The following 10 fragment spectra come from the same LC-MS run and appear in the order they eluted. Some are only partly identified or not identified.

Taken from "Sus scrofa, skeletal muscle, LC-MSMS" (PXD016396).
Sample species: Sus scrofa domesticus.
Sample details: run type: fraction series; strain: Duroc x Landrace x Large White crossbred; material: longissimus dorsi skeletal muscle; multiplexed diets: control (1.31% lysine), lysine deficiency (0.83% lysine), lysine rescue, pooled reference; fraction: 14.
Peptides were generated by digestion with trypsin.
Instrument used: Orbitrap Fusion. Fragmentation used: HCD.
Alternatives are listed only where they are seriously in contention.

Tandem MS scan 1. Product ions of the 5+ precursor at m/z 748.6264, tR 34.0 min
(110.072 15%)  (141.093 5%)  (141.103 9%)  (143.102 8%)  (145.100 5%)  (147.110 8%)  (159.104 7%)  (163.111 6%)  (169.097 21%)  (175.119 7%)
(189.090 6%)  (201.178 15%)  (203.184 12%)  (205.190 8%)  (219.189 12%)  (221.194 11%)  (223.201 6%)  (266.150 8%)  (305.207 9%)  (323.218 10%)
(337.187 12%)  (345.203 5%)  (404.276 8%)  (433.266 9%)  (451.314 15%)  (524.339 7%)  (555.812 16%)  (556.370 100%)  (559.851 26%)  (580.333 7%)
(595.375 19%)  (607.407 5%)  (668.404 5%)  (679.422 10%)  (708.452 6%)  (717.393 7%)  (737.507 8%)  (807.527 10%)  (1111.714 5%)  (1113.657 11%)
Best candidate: (+304.21)-K(+304.21)PAAAAAPAPAPAPAPAPAPAPPK(+304.21)EEK(+304.21) plus a calcium ion in place of two protons (+37.947 Da), site not determined [uncertain, 40%]
Identified fragments:
451.314 y1+
524.339 b5++
559.851 b6++
595.375 b7++
679.422 b9++
737.507 b1+

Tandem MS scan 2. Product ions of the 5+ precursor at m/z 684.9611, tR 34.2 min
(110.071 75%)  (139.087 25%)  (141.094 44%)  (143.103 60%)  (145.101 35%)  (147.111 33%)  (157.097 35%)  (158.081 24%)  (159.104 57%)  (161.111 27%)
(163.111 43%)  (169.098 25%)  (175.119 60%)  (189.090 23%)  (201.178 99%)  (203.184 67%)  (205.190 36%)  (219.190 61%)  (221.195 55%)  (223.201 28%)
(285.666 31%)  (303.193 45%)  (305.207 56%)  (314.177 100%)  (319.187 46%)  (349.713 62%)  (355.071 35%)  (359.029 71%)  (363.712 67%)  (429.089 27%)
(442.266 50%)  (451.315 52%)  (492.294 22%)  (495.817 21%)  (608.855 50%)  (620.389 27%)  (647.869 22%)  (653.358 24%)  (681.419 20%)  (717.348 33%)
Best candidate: (+304.21)-HQGVMVGMGQK(+304.21)DSYVGDEAQSK(+304.21)R at M+1 [outside chance, 25%] / (+304.21)-HQGVMVGM(+15.99)GQK(+304.21)DAYVGDEAQSK(+304.21)R at M+1 [outside chance, 10%]
Identified fragments (first sequence):
110.071 imm H
175.119 y1+
285.666 b2++
314.177 b3++
363.712 b4++
442.266 b1+

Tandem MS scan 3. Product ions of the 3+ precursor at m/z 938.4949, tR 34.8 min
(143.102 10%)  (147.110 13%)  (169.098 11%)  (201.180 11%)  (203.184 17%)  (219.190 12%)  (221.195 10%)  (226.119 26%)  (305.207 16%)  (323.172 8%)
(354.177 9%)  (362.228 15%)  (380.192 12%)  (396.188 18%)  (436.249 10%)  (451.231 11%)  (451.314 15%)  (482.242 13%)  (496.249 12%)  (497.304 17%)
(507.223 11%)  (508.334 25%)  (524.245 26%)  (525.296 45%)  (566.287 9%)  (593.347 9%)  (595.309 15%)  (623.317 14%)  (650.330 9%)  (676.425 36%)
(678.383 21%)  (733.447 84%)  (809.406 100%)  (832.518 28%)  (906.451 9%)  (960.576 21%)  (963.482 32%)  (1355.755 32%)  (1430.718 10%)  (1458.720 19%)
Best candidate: (+304.21)-GYP(+15.99)GNPGPAGAAGAP(+15.99)GPQGAVGPAGK(+304.21) [favoured, 70%]
Identified fragments:
169.098 PA internal
226.119 PQ internal
323.172 PGPA internal
354.177 PQGA internal
362.228 b1+
380.192 PGPAG internal
396.188 P(+15.99)GPQ internal
451.231 PGPAGA internal
451.314 y1+
497.304 a2+
508.334 y2+
524.245 P(+15.99)GPQGA internal
525.296 b2+
593.347 y10++
676.425 y4+
678.383 y12++
733.447 y5+
809.406 b5+
832.518 y6+
906.451 b6+
960.576 y8+
963.482 b7+
1355.755 y12+
1430.718 a14+
1458.720 b14+

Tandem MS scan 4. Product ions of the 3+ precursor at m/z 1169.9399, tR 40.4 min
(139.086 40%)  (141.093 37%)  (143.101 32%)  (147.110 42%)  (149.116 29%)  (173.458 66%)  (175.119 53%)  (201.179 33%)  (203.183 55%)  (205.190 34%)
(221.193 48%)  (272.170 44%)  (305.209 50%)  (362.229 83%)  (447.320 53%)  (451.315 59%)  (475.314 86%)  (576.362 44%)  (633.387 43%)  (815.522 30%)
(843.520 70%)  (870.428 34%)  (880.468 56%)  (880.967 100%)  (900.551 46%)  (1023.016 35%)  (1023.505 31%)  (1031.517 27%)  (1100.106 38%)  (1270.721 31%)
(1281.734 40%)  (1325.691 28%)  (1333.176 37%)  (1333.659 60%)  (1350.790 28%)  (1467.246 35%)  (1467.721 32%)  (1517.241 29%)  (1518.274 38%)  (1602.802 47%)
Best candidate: (+304.21)-GLTGPIGPP(+15.99)GPAGAP(+15.99)GDK(+304.21)GETGP(+15.99)SGPAGPTGAR [outside chance, 20%] / (+304.21)-GLTGPIGPP(+15.99)GPAGAP(+15.99)GDK(+304.21)GETGPSGP(+15.99)AGPTGAR [outside chance, 10%] / (+304.21)-GLTGPIGPP(+15.99)GPAGAP(+15.99)GDK(+304.21)GETGPSGPAGP(+15.99)TGAR [outside chance, 10%]
Identified fragments (first sequence):
175.119 y1+
362.229 b1+
447.320 a2+
475.314 b2+
576.362 b3+
633.387 b4+
815.522 a6+
843.520 b6+
870.428 y10+
880.468 y16++
880.967 y16++ 13C
900.551 b7+
1023.016 y19++
1023.505 y12-NH3+
1333.176 y27++
1467.246 b27-NH3++
1517.241 y31++

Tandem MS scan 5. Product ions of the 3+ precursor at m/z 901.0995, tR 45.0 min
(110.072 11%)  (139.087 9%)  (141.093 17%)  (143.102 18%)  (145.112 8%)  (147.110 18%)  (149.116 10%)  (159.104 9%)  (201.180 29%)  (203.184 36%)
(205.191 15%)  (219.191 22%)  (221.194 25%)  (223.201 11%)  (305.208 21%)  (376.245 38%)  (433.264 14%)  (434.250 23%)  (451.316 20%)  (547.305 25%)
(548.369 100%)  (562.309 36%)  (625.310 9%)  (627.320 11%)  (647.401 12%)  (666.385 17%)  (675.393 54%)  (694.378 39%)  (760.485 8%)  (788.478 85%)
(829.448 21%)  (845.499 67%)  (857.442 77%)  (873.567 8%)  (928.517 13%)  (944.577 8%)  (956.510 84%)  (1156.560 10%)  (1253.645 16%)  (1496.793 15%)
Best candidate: (+304.21)-NYLHQWTC(+57.02)HPDQN(+0.98)DVIQAR at M+1 [outside chance, 30%] / (+304.21)-NYLHQWTC(+57.02)HPDQ(+0.98)NDVIQAR at M+1 [outside chance, 15%] / (+304.21)-NYLHQWTC(+57.02)HPDQNDVIQ(+0.98)AR at M+1 [outside chance, 10%]
Identified fragments (first sequence):
110.072 imm H
1156.560 y10+

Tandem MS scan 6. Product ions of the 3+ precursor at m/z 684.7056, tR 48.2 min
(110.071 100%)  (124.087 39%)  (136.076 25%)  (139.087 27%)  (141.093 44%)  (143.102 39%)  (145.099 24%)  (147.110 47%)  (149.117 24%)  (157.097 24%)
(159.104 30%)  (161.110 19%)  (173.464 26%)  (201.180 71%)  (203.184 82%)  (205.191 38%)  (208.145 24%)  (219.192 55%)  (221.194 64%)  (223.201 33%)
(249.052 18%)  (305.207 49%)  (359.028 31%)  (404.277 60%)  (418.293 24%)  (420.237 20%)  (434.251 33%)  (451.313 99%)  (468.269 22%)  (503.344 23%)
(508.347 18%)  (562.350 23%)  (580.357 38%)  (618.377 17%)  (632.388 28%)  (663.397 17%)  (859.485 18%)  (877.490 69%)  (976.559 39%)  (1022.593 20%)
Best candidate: (+304.21)-VVESTGVFTTM(+15.99)EK(+304.21) [secure, 99%]
Modifications: an iTRAQ 8-plex tag on the N-terminus, oxidation on M11 and an iTRAQ 8-plex tag on K13
Identified fragments:
404.277 b1+
451.313 y1+
503.344 b2+
562.350 y2-H2O+
580.357 y2+
632.388 b3+
663.397 y3-CH4SO+
859.485 b6-H2O+
877.490 b6+
976.559 b7+

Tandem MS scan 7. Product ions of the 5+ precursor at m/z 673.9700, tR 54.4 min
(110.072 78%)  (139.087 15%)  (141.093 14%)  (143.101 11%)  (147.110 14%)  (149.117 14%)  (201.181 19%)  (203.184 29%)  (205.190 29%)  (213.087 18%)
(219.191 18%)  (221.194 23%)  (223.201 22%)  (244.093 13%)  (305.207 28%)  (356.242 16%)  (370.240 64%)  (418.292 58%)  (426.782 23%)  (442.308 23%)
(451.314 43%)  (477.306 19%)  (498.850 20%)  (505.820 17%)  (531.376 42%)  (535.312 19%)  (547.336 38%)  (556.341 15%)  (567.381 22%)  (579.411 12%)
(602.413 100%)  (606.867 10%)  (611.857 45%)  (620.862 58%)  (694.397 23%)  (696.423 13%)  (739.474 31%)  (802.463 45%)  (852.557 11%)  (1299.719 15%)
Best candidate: (+304.21)-ILAHLTGTEFMQDPDEEHLK(+304.21)K(+304.21) at M+1 [probable, 95%]
Modifications: an iTRAQ 8-plex tag on the N-terminus, an iTRAQ 8-plex tag on K20 and an iTRAQ 8-plex tag on K21
Identified fragments:
110.072 imm H
213.087 DP internal
244.093 QD internal
370.240 b4++
418.292 b1+
426.782 b5++
442.308 y2++
451.314 y1+
477.306 b6++
498.850 y3++
505.820 b7++
531.376 b2+
535.312 y8+++
547.336 b8-H2O++
556.341 b8++
567.381 y4++
602.413 b3+
611.857 b9-H2O++
620.862 b9++
694.397 b10++
696.423 y6++
739.474 b4+
802.463 y8++
852.557 b5+

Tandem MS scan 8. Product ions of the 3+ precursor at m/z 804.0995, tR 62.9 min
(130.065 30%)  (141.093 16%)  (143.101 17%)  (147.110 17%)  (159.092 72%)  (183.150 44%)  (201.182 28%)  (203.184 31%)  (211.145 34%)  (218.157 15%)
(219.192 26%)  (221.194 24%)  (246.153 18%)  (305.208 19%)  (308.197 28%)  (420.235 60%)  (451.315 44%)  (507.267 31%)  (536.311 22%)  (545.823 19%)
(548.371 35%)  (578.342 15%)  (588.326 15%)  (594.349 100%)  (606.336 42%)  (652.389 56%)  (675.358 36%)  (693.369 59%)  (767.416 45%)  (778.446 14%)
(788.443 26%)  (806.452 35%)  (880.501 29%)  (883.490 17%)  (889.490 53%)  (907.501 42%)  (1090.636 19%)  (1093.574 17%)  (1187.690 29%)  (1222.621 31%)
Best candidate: (+304.21)-DSVSITWEPPLLDGGSK(+304.21) at M+1 [probable, 90%]
Modifications: an iTRAQ 8-plex tag on the N-terminus and an iTRAQ 8-plex tag on K17
Identified fragments:
159.092 imm W
183.150 PL-CO internal
211.145 PL internal
305.208 intact tag
308.197 PPL internal
420.235 b1+
451.315 y1+
507.267 b2+
545.823 y8++
578.342 a3+
588.326 b3-H2O+
594.349 y9++
606.336 b3+
652.389 y4+
675.358 b4-H2O+
693.369 b4+
767.416 y5+
788.443 b5-H2O+
806.452 b5+
880.501 y6+
889.490 b6-H2O+
907.501 b6+
1090.636 y8+
1093.574 b7+
1187.690 y9+
1222.621 b8+

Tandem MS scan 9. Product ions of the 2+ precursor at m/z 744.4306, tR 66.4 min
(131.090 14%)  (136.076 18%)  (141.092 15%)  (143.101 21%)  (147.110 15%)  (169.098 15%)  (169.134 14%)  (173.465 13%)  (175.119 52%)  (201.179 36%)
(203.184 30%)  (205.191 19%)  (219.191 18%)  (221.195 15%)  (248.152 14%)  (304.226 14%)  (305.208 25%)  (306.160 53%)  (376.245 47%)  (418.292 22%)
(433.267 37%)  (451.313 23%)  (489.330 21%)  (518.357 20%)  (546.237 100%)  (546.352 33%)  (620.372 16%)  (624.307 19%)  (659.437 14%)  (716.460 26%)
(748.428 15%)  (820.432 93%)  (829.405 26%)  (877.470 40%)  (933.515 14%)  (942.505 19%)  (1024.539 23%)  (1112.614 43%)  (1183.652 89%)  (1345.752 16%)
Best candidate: (+304.21)-AGLLGLLE(-18.01)EMR [uncertain, 45%] / (+304.21)-AGLLGLLEE(-18.01)MR [uncertain, 45%]
Identified fragments (first sequence):
175.119 y1+
306.160 y2+
376.245 b1+
433.267 b2+
518.357 a3+
546.237 y4+
546.352 b3+
659.437 b4+
716.460 b5+
942.505 y8+
1112.614 y10+

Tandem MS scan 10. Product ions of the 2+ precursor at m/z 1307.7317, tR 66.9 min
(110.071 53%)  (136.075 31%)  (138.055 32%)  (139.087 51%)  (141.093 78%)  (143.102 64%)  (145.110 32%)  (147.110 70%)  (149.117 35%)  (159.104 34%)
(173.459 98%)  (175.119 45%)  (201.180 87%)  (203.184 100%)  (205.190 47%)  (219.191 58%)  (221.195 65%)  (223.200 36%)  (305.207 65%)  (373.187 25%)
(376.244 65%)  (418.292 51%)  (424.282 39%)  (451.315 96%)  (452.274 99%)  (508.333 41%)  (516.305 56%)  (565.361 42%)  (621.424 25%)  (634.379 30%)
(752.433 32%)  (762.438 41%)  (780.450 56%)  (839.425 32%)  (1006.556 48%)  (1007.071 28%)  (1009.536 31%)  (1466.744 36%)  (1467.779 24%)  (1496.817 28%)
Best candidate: (+304.21)-FLSQPFQVAEVFTGHLGK(+304.21) at M+1 [probable, 90%]
Modifications: an iTRAQ 8-plex tag on the N-terminus and an iTRAQ 8-plex tag on K18
Identified fragments:
110.071 imm H
373.187 QPF internal
424.282 a1+
451.315 y1+
452.274 b1+
508.333 y2+
565.361 b2+
621.424 y3+
634.379 b3-H2O+
762.438 b4-H2O+
780.450 b4+
1006.556 b6-H2O+